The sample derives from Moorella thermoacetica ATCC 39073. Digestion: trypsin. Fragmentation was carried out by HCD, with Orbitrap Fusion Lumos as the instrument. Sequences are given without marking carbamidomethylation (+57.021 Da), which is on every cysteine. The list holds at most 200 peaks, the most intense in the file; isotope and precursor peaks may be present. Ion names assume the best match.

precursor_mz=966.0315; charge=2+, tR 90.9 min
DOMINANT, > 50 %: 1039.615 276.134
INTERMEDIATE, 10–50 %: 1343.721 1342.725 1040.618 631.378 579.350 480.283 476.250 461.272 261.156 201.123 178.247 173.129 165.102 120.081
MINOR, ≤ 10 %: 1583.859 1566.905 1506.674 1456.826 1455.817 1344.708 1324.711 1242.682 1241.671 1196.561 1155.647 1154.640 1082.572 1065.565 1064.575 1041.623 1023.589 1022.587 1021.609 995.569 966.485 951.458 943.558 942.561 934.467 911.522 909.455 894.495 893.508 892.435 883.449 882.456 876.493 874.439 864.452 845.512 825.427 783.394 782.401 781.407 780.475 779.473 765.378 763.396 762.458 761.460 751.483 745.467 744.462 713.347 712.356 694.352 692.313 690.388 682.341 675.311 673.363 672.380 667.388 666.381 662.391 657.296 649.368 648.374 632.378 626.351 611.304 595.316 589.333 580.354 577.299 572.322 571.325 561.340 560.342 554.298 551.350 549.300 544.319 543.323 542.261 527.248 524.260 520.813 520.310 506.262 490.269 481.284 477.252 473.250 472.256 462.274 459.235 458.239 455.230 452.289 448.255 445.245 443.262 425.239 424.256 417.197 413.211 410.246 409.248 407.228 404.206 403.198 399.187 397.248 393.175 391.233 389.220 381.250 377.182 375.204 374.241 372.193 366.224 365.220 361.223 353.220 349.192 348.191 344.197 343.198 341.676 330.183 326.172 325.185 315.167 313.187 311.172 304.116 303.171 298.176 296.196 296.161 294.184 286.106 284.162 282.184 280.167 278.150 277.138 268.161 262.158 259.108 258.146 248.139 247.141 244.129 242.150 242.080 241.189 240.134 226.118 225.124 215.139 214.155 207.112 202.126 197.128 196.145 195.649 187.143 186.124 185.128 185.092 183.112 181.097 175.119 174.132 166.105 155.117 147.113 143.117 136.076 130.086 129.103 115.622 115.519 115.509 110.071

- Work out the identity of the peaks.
  * 147.113 = y1
* 261.156 = y2
* 374.241 = y3
* 461.272 = y4
* 560.342 = y5
* 631.378 = y6
* 744.462 = y7
* 845.512 = y8
* 942.561 = y9
* 1039.615 = y10
* 520.310 = y10^2+
* 1154.640 = y11
* 1241.671 = y12
* 1342.725 = y13
* 1455.817 = y14
* 1583.859 = y15
* 201.123 = b2
* 348.191 = b3
* 476.250 = b4
* 589.333 = b5
* 690.388 = b6
* 892.435 = b8
* 129.103 = y1-H2O
* 130.086 = y1-NH3
* 244.129 = y2-NH3
* 443.262 = y4-H2O
* 1021.609 = y10-H2O
* 1022.587 = y10-NH3
* 1324.711 = y13-H2O
* 183.112 = b2-H2O
* 330.183 = b3-H2O
* 458.239 = b4-H2O
* 571.325 = b5-H2O
* 874.439 = b8-H2O
* 173.129 = a2
* 448.255 = a4
* 561.340 = a5
* 662.391 = a6
* 864.452 = a8
* 185.128 = IA internal
* 187.143 = IT-CO internal
* 197.128 = IT-H2O internal
* 214.155 = QI-CO internal
* 215.139 = IT internal
* 240.134 = AVS-H2O internal
* 242.150 = QI internal
* 248.139 = FQ-CO internal
* 258.146 = AVS internal
* 276.134 = FQ internal
* 278.150 = PPT-H2O internal
* 286.106 = TSD-H2O internal
* 296.161 = PPT internal
* 304.116 = TSD internal
* 315.167 = SIN internal
* 325.185 = QIT-H2O internal
* 343.198 = QIT internal
* 375.204 = VFQ internal
* 389.220 = FQI internal
* 417.197 = ITSD internal
* 480.283 = PPTIA internal
* 490.269 = FQIT internal
* 579.350 = PPTIAV internal
* 120.081 = immonium F
* 174.132 = a2 isotope
* 202.126 = b2 isotope
* 262.158 = y2 isotope
* 277.138 = FQ internal isotope
* 349.192 = b3 isotope
* 462.274 = y4 isotope
* 477.252 = b4 isotope
* 481.284 = PPTIA internal isotope
* 520.813 = y10^2+ isotope
* 580.354 = PPTIAV internal isotope
* 632.378 = y6 isotope
* 745.467 = y7 isotope
* 943.558 = y9 isotope
* 1023.589 = y10-NH3 isotope
* 1040.618 = y10 isotope
* 1041.623 = y10 2nd isotope
* 1155.647 = y11 isotope
* 1242.682 = y12 isotope
* 1343.721 = y13 isotope
* 1456.826 = y14 isotope

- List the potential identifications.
  TVFQITSDPPTIAVSINK (99%)

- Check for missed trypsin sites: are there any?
  There are none.

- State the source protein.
  High molecular weight rubredoxin (hrb, Q9FDN6), residues 31 to 48.

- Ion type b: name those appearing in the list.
  b2, b3, b4, b5, b6 and b8.

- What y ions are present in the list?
  y1, y2, y3, y4, y5, y6, y7, y8, y9, y10, y11, y12, y13, y14 and y15.